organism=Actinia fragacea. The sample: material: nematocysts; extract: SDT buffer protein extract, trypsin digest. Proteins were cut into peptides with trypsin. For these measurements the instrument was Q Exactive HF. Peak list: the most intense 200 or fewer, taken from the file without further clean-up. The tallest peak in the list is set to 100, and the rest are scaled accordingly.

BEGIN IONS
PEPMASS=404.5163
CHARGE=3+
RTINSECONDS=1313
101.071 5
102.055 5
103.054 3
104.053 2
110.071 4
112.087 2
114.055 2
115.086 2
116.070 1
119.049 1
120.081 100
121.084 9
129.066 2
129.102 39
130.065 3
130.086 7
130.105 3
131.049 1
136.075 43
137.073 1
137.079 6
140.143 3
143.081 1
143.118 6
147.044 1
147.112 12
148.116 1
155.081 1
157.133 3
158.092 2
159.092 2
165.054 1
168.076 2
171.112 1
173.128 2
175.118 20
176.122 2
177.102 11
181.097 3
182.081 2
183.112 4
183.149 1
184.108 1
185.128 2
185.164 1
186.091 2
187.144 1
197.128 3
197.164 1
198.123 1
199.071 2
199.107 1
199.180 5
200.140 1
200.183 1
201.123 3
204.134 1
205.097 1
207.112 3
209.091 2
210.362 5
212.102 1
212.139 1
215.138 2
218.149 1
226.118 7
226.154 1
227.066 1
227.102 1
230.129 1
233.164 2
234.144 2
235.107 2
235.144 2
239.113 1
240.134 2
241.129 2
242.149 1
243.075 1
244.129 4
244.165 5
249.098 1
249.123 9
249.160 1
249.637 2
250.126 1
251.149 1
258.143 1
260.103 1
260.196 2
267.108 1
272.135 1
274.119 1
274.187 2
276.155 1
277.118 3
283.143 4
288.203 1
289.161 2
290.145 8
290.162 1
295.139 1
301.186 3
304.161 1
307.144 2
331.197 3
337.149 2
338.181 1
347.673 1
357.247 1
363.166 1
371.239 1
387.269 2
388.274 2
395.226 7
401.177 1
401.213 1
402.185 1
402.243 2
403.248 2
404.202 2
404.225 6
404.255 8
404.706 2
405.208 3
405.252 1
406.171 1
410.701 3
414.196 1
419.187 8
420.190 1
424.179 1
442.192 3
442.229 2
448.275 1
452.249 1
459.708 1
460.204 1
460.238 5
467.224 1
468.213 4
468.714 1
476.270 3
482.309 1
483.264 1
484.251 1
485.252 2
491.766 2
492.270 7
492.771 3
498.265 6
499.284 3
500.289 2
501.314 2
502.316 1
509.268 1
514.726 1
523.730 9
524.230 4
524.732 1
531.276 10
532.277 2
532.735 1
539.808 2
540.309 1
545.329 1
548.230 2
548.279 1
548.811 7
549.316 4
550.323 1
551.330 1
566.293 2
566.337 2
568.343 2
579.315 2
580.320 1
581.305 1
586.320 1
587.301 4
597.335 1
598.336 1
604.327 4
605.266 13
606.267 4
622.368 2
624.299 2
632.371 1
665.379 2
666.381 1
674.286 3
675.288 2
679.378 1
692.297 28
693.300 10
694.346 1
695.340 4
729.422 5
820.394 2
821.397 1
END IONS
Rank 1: FEDKSWEDR [high]
Precursor mass error: +1.3 ppm | Bonds covered: 8 of 8 | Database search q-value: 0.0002 | Protein match: Calreticulin (LOC116307343, A0A6P8J0L6) | Location: 25-33 | Order not fixed by the main ion series: none
Annotation: immonium F (120.08) | y5 (692.30) | y1 (175.12) | y4 (605.27) | y5 M+1 (693.30) | y8-H2O^2 (523.73) | immonium F M+1 (121.08) | a2 (249.12) | y2 (290.15) | y3 (419.19) | immonium E (102.06) | y8-H2O^2 M+1 (524.23) | y7^2 (468.21) | precursor^2 (606.27) | y6^2 (410.70) | y5-H2O (674.29) | b2 (277.12) | y1-NH3 (158.09) | immonium W (159.09) | y1 M+1 (176.12) | immonium R-NH3 (112.09) | y6 (820.39) | y5-H2O M+1 (675.29) | y6-NH3^2 (402.19) | y7^2 M+1 (468.71) | y3 M+1 (420.19) | y8^2 (532.74) | internal-EDKS (460.20) | a2 M+1 (250.13) | y2-H2O (272.14) | y6 M+1 (821.40) | y8-H2O^2 M+2 (524.73) | y3-H2O (401.18)